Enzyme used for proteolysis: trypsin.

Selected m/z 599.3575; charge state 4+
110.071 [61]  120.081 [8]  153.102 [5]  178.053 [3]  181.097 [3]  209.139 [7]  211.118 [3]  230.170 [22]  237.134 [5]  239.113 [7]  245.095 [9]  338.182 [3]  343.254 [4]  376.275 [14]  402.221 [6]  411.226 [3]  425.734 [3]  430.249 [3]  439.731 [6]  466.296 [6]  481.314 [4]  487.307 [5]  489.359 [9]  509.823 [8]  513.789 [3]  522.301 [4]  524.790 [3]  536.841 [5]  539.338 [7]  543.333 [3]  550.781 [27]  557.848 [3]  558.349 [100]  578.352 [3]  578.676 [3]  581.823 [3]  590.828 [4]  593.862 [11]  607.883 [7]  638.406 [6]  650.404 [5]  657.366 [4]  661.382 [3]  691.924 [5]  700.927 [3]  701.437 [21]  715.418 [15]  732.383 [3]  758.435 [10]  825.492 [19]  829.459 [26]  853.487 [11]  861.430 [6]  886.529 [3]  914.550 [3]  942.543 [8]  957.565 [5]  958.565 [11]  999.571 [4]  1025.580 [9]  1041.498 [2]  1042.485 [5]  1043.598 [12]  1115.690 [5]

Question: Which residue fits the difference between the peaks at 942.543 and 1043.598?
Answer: Gap: 101.055 | Match: threonine (T) | Residue mass: 101.048

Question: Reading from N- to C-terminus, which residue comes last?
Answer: Lysine, symbol K.

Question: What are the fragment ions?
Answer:
- 376.28: y1 +K[TMT6plex]
- 481.31: y5++
- 509.82: y6++ +G
- 1115.69: y7 +P
- 558.35: y7++
- 607.88: y8++ +V
- 343.25: b1 +[TMT6plex]-I
- 487.31: b3 +GS
- 715.42: b5 +LD
- 829.46: b6 +N
- 942.54: b7 +I
- 1043.60: b8 +T
- 590.83: b9++ +H
- 1025.58: b8-H2O
- 581.82: b9-H2O++
- 914.55: a7
- 209.14: int. HV-CO
- 211.12: int. TH-CO
- 237.13: int. HV
- 239.11: int. TH
- 338.18: int. THV
- 110.07: H immonium
- 230.17: whole tag

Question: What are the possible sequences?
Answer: [TMT6plex]-IGSLDNITHVPGGGNK[TMT6plex]K[TMT6plex] 0.99

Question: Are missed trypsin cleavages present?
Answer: The count is 1, after K16.

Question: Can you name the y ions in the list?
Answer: y1, y5, y6, y7 and y8.

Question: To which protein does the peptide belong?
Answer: Microtubule-associated protein tau (MAPT, P10636), residues 671 to 687.